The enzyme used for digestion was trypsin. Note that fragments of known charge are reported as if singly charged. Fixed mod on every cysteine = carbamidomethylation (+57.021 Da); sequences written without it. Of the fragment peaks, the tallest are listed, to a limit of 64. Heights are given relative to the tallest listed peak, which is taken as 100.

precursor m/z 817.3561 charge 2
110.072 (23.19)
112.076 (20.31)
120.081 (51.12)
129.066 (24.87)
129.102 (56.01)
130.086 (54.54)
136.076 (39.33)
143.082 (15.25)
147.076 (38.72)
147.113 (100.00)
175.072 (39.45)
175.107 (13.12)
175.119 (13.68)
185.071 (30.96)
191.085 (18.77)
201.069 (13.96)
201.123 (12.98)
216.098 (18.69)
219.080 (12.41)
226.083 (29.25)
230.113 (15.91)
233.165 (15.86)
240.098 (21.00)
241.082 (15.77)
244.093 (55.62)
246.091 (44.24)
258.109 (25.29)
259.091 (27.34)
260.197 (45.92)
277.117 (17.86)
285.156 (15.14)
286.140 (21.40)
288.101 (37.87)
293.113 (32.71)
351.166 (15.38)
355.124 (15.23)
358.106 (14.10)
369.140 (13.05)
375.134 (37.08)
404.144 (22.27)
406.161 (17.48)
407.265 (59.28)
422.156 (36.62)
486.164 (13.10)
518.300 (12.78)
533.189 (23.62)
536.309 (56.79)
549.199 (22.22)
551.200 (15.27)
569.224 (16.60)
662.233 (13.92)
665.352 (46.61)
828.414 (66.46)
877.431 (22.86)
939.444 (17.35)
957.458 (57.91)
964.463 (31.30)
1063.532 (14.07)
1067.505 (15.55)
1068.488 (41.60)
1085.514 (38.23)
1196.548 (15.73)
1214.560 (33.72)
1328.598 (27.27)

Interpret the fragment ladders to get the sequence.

Taking the precursor at m/z 817.3561 with its charge of 2+, we get a neutral mass of 1632.698 Da.

y ladder as read from the C-terminus, with water plus a proton (19.018) as the base:
y1 147.113: +128.095 = K
y2 260.197: +113.084 = L/I
y3 407.265: +147.068 = F
y4 536.309: +129.044 = E
y5 665.352: +129.043 = E
y6 828.414: +163.062 = Y
y7 957.458: +129.044 = E
y8 1085.514: +128.056 = Q
y9 1214.560: +129.046 = E
y10 1328.598: +114.038 = N
What remains between the final y ion and the whole peptide (MH+)? 305.11 = residues left unassigned

b series, N-terminal residue first, counted from a proton (1.007):
b2 175.072: +174.065 = perhaps S + S
b ion 549.199: +374.127 = residues left unassigned

Across the two ladders, b 175.072 to the complement of y 1328.598: 131.04 = M

So far the sequence reads <gap 174.065>MNEQEYEEFLK, with masses in place of the unread parts. Any L could be I.

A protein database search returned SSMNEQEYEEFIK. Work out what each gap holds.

- SS: calculated 174.064, observed 174.065
The peptide's calculated mass is 1632.698 Da.

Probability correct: 0.99
Fragment annotation:
- 120.081: Imm-F
- 129.102: y1-H2O
- 130.086: y1-NH3
- 136.076: Imm-Y
- 147.076: a2
- 147.113: y1
- 175.072: b2
- 191.085: internal SM-CO
- 201.069: internal SM-H2O
- 216.098: internal NE-CO
- 219.080: internal SM
- 226.083: internal NE-H2O
- 230.113: internal EQ-CO
- 240.098: internal EQ-H2O
- 241.082: internal EE-H2O
- 244.093: internal NE
- 246.091: internal MN
- 258.109: internal EQ
- 259.091: internal EE
- 260.197: y2
- 277.117: internal EF
- 288.101: b3-H2O
- 293.113: internal EY
- 375.134: internal MNE
- 404.144: internal EYE-H2O
- 406.161: internal EEF
- 407.265: y3
- 422.156: internal EYE
- 518.300: y4-H2O
- 536.309: y4
- 549.199: b5
- 551.200: internal EYEE
- 569.224: internal YEEF
- 665.352: y5
- 828.414: y6
- 939.444: y7-H2O
- 957.458: y7
- 1067.505: y8-H2O
- 1068.488: y8-NH3
- 1085.514: y8
- 1196.548: y9-H2O
- 1214.560: y9
- 1328.598: y10